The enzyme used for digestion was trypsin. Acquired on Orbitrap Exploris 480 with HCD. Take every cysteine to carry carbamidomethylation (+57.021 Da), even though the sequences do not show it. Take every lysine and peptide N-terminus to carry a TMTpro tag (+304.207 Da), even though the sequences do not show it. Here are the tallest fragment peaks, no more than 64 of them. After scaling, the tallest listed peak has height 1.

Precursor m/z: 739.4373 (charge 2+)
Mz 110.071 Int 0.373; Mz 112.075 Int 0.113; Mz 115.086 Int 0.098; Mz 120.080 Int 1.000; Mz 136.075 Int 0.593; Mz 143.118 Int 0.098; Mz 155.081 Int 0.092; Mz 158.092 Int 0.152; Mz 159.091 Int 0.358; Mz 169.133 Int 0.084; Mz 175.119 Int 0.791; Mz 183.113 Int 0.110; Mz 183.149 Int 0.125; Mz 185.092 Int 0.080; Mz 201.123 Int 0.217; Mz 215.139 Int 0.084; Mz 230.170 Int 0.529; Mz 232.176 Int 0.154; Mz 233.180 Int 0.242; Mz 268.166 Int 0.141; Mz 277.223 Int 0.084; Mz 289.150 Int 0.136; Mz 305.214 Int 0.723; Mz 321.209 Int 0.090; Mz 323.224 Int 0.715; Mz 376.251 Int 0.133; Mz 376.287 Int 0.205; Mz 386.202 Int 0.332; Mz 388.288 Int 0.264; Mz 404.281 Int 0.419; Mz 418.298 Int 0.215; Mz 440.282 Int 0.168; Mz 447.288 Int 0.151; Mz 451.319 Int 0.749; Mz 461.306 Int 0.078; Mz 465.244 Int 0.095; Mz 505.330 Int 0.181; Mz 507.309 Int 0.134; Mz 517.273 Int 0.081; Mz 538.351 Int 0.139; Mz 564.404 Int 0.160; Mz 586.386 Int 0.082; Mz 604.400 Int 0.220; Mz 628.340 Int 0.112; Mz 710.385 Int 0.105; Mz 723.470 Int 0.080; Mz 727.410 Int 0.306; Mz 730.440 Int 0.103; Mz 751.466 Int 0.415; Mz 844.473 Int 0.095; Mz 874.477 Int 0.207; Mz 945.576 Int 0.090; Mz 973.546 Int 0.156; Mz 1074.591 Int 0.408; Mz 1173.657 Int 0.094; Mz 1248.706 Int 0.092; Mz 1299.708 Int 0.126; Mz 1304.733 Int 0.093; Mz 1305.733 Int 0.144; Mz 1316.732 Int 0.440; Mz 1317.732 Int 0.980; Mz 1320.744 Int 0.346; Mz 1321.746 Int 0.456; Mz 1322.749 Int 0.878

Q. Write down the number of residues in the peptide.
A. It has 11 residues.

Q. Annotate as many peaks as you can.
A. 175.119 y1 +R; 517.273 y5; 727.410 y7 +PI; 874.477 y8 +F; 973.546 y9 +V; 1074.591 y10 +T; 404.281 b1 +V; 505.330 b2 +T; 604.400 b3 +V; 751.466 b4 +F; 158.092 y1-NH3; 710.385 y7-NH3; 586.386 b3-H2O; 376.287 a1; 723.470 a4; 268.166 int PIG; 120.080 immonium F; 305.214 whole tag

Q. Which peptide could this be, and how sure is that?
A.
1. VTVFPIGIGDR: 0.99

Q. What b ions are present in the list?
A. b1, b2, b3 and b4.

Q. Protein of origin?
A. von Willebrand factor (VWF, P04275), residues 1820 to 1830.